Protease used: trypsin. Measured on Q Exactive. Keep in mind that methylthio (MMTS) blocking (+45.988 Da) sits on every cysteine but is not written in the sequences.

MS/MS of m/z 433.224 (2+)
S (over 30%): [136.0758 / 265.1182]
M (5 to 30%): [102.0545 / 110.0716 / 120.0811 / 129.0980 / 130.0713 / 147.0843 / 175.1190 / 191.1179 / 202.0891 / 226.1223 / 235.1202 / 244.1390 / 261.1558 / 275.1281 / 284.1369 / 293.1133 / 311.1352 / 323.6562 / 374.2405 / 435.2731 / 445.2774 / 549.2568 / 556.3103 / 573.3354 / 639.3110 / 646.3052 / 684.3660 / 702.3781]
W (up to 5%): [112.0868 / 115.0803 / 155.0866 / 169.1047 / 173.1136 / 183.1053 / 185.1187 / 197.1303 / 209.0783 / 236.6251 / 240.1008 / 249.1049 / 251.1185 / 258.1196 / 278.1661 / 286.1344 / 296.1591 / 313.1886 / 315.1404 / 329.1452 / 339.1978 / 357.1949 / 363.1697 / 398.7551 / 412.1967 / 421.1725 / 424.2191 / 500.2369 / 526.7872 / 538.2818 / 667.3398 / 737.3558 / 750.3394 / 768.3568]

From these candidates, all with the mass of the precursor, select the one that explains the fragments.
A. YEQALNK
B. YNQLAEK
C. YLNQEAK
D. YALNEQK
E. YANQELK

(A)
b and y ions matched in the spectrum: 7 for A, 1 for B, 1 for C, 1 for D and 1 for E.

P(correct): 99%
Fragment assignments: 102.0545 immonium E, 136.0758 immonium Y, 261.1558 y2, 265.1182 a2, 293.1133 b2, 311.1352 EQA-H2O internal, 313.1886 QAL internal, 329.1452 EQA internal, 374.2405 y3, 421.1725 b3, 424.2191 precursor-H2O 2+, 445.2774 y4, 556.3103 y5-NH3, 573.3354 y5, 684.3660 y6-H2O, 702.3781 y6